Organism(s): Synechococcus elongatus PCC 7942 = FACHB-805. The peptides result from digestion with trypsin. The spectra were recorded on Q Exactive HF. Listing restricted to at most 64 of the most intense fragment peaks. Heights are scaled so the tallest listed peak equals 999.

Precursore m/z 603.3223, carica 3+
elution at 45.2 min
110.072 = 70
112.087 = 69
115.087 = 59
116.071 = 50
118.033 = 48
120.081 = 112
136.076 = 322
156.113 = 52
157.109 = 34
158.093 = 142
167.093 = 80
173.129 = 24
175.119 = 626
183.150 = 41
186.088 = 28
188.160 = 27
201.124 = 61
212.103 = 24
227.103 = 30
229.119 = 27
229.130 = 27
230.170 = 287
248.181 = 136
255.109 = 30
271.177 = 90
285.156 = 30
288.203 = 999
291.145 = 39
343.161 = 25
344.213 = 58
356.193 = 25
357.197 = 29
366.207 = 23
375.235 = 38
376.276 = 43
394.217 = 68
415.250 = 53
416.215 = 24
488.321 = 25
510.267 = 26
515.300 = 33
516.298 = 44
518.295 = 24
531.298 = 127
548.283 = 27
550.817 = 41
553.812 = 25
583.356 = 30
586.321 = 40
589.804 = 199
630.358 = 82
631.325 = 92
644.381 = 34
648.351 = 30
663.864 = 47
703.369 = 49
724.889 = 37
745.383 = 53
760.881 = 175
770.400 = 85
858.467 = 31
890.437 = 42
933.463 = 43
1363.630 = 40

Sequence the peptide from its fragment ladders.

The precursor has m/z 603.3223 and charge 3+, which gives a neutral mass of 1806.945 Da.

y ions: C-terminus first, starting mass water plus a proton (19.018):
y1 175.119: +156.101 = R
y2 288.203: +113.084 = L/I
y(n) 630.358: +342.155 = residues not identified by this step
y(n) 745.383: +115.025 = D
y(n) 858.467: +113.084 = L/I
From the final y ion to the whole peptide (MH+): 949.49 = residues not identified by this step

Beginning at a proton (1.007), read the b ions from the N-terminus:
b1 344.213: +343.206 = N with the terminal +229.16
b2 415.250: +71.037 = A
b3 516.298: +101.048 = T
b4 631.325: +115.027 = D

From b 631.325, y 858.467 and the neutral mass: 319.17 = possibly R + Y

Sequence with mass gaps: (tmt)-NATD<319.17>LD<342.155>LR. L is written for L/I.

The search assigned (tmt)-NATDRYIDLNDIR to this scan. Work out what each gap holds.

- RY: calculated 319.164, observed 319.17
- LND: calculated 342.154, observed 342.155
Whole peptide: calculated 1806.943 Da, measured 1806.945.

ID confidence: near certain, 99%
Annotation: {"175.119": "y1+", "288.203": "y2+", "630.358": "y5+", "745.383": "y6+", "858.467": "y7+", "344.213": "b1+", "415.250": "b2+", "516.298": "b3+", "631.325": "b4+", "394.217": "b5++", "589.804": "b8++", "703.369": "b10++", "760.881": "b11++", "157.109": "y1-H2O+", "158.093": "y1-NH3+", "271.177": "y2-NH3+", "770.400": "b5-NH3+", "933.463": "b6-NH3+", "201.124": "ID-CO internal", "229.119": "ID internal", "343.161": "DLN internal", "548.283": "DRYI internal", "112.087": "imm. R-NH3", "136.076": "imm. Y", "230.170": "intact tag"}